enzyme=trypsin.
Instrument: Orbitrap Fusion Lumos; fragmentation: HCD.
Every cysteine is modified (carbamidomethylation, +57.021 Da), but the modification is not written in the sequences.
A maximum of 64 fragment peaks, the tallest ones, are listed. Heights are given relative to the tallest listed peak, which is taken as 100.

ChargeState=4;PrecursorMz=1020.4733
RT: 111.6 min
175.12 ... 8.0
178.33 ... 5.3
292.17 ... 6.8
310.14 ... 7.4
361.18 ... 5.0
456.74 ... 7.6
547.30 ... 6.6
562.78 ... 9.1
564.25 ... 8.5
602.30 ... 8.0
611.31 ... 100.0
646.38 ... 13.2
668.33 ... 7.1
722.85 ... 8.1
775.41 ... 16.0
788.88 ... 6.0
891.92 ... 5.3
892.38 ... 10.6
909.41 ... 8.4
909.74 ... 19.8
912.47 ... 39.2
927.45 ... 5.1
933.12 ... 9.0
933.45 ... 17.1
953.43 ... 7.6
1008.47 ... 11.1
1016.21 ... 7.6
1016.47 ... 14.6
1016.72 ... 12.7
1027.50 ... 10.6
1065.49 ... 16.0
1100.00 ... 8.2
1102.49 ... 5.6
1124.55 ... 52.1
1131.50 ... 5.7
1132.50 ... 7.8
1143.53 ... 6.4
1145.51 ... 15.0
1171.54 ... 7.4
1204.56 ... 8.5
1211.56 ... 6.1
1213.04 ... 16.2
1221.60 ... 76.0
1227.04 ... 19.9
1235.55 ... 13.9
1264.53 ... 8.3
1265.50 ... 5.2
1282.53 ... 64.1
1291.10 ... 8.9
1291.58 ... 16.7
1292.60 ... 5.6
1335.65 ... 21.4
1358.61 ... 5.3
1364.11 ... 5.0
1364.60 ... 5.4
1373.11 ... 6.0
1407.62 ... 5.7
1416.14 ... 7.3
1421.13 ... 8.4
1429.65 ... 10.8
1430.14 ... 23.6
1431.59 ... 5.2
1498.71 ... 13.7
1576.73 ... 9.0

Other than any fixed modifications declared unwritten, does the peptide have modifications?
No modifications to list.

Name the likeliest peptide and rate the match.
1. EYRDAQEFGADVRLMFSNCYKYNPPDHEVVAMAR	99%

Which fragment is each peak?
mz,ion
175.12,y1
292.17,internal-YK
310.14,internal-PPD
456.74,y8(2+)
547.30,y5
562.78,y10(2+)
564.25,b4
602.30,y11-18(2+)
611.31,y11(2+)
646.38,y6
668.33,y12(2+)
775.41,y7
892.38,b7
912.47,y8
933.12,y23(3+)
933.45,y23(3+)+i
953.43,b23(3+)
1008.47,b17(2+)
1016.21,parent-17(4+)
1016.47,parent-17(4+)+i
1016.72,parent-17(4+)+2i
1027.50,y9
1065.49,b18(2+)
1124.55,y10
1145.51,b19(2+)
1221.60,y11
1227.04,b20(2+)
1264.53,b11-18
1265.50,b11-17
1282.53,b11
1291.10,b21(2+)
1335.65,y12
1364.11,b22-17(2+)
1421.13,b23-17(2+)
1429.65,b23(2+)
1430.14,b23(2+)+i
1498.71,y13